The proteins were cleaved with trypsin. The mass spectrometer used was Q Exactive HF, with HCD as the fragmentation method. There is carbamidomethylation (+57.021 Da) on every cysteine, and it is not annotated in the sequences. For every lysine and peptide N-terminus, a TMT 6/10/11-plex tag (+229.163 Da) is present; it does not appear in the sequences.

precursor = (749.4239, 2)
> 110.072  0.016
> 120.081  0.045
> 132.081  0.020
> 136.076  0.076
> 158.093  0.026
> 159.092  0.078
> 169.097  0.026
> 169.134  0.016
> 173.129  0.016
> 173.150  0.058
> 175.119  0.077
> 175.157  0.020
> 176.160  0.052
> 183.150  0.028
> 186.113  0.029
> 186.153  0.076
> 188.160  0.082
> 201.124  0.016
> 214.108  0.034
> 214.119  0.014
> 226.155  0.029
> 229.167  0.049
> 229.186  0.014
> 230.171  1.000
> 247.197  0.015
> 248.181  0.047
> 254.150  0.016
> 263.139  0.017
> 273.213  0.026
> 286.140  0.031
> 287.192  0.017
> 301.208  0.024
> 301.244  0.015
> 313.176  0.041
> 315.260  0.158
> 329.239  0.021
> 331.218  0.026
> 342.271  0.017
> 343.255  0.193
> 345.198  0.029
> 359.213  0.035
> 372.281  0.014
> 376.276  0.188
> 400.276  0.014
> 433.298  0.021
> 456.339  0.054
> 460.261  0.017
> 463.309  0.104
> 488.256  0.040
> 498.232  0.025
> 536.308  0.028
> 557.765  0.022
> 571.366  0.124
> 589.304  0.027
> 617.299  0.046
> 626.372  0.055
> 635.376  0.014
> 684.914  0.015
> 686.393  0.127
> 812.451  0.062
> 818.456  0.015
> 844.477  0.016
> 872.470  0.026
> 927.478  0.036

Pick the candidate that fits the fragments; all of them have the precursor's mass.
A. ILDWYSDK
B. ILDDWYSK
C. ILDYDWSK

B. Matched b and y ions stand at 5 for A, 10 for B and 6 for C.

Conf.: very high
Matched peaks: 136.076 imm(Y), 159.092 imm(W), 230.171 cleaved tag, 315.260 a1, 343.255 b1, 376.276 y1, 456.339 b2, 463.309 y2, 571.366 b3, 626.372 y3, 686.393 b4, 812.451 y4, 844.477 a5, 872.470 b5, 927.478 y5